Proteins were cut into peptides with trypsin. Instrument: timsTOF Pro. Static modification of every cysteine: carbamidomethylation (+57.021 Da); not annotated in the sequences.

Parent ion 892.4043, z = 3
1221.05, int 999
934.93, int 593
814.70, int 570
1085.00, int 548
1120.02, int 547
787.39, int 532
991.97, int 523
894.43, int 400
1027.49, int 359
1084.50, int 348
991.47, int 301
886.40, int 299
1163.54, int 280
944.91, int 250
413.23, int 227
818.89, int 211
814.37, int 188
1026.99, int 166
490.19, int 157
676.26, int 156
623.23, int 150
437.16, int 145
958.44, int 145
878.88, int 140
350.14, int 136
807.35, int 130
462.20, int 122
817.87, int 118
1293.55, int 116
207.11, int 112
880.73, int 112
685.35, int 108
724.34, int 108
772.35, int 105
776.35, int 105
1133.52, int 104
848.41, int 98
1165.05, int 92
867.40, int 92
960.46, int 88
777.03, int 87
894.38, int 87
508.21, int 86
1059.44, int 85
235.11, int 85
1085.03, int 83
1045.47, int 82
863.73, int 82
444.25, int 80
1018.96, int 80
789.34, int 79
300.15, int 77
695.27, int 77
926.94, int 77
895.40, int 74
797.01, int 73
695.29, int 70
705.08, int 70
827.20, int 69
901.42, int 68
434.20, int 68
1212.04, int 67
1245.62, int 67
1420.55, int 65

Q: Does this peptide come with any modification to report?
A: No, there is none to report.

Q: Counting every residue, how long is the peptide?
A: It contains 24 residues.

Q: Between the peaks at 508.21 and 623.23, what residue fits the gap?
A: The residue matching the gap of 115.02 is aspartate (D), residue mass 115.03.

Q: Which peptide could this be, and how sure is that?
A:
* AFDSSDALSFHDHLSSGNPNYHTR: 99%

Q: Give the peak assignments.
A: 207.11 y3(2+), 235.11 int(SF), 300.15 int(DAL), 350.14 int(FDS), 413.23 y3, 437.16 int(FDSS), 490.19 b5-18, 508.21 b5, 623.23 b6, 676.26 b7-18, 772.35 b14(2+), 787.39 y6, 789.34 b8-18, 807.35 b8, 817.87 y14(2+), 878.88 b17-18(2+), 886.40 precursor-18(3+), 894.38 b9, 901.42 y7, 934.93 y16(2+), 944.91 b18(2+), 958.44 y8, 991.47 y17(2+), 991.97 y17(2+) 13C, 1026.99 y18(2+), 1027.49 y9-18, 1045.47 y9, 1084.50 y19(2+), 1085.00 y19(2+) 13C, 1245.62 y11, 1293.55 b12

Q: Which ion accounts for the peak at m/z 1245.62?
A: The peak at m/z 1245.62 is y11: the last 11 residues (LSSGNPNYHTR), charge 1+.

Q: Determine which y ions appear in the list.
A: y3, y6, y7, y8, y9, y11, y14, y16, y17, y18 and y19.